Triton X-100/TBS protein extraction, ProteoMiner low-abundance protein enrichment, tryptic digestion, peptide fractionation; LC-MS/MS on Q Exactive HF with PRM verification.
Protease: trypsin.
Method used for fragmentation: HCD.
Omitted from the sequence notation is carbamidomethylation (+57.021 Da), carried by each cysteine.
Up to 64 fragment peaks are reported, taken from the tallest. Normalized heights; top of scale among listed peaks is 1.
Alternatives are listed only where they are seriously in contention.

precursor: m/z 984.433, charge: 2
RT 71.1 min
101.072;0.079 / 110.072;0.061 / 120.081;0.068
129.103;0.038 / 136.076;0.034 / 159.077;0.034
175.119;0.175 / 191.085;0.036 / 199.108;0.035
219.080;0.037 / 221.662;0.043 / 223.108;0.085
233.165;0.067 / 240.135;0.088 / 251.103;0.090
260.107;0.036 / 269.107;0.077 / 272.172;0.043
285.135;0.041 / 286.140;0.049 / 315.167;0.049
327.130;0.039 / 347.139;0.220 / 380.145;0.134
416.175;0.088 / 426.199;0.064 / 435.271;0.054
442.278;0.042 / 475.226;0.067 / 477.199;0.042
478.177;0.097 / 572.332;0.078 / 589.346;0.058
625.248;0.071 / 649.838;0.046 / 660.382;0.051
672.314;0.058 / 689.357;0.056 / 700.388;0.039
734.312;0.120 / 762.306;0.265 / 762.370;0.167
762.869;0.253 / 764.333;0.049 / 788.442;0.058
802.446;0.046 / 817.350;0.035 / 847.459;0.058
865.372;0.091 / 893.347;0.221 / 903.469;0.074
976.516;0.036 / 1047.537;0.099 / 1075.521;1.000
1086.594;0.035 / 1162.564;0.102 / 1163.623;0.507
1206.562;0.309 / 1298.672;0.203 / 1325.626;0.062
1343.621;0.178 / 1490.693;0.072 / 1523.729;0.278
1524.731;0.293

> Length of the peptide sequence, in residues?
The peptide has 17 residues.

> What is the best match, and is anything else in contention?
  SMQMFHMPITSAMQGDR - 0.99

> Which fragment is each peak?
101.072 (Imm-Q), 110.072 (Imm-H), 120.081 (Imm-F), 159.077 (internal-SA), 175.119 (y1), 191.085 (a2), 219.080 (b2), 260.107 (internal-MQ), 269.107 (internal-HM), 285.135 (internal-FH), 347.139 (b3), 416.175 (internal-MFH), 475.226 (y4), 478.177 (b4), 625.248 (b5), 672.314 (y12++), 734.312 (a6), 762.306 (b6), 764.333 (y7), 893.347 (b7), 1075.521 (y10), 1206.562 (y11), 1343.621 (y12), 1490.693 (y13)

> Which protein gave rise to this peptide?
Selenocysteine-specific elongation factor (EEFSEC, P57772), residues 269 to 285.